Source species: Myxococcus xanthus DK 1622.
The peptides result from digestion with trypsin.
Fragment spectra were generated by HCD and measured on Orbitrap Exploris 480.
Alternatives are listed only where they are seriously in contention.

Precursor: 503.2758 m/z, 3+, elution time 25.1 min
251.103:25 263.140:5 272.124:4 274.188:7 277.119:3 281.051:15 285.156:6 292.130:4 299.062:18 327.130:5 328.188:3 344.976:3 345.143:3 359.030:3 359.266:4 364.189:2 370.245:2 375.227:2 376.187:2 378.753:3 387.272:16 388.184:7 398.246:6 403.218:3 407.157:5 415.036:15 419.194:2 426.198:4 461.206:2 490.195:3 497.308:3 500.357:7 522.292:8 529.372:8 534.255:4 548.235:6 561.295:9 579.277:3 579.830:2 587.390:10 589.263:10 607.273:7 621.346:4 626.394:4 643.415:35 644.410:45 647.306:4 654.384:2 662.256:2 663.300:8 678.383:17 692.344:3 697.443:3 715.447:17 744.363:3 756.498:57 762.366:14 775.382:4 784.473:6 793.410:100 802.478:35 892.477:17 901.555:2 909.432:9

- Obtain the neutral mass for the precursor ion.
  1506.806 Da; that is (m/z − 1.00728) times 3.

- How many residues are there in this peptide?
  A total of 15 residues.

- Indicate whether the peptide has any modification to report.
  No, nothing to report.

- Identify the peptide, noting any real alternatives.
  {"VYGGETVSAGSILVR": 0.99}

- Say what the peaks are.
  y2 +VR 274.188, y3 +L 387.272, y4 +I 500.357, y5 +S 587.390, y6 +G 644.410, y7 +A 715.447, y8 +S 802.478, y9 +V 901.555, b2 +VY 263.140, b6 607.273, y3-NH3 370.245, y6-H2O 626.394, y7-H2O 697.443, y8-H2O 784.473, b6-H2O 589.263, a6 579.277, internal GGET 345.143, internal YGGE 407.157
Probably co-isolated: LVDGVFEVK, charge 2, m/z 503.28; its peaks: b3 328.188, y3 375.227, y4 522.292, y6 678.383, y7 793.410, y8 892.477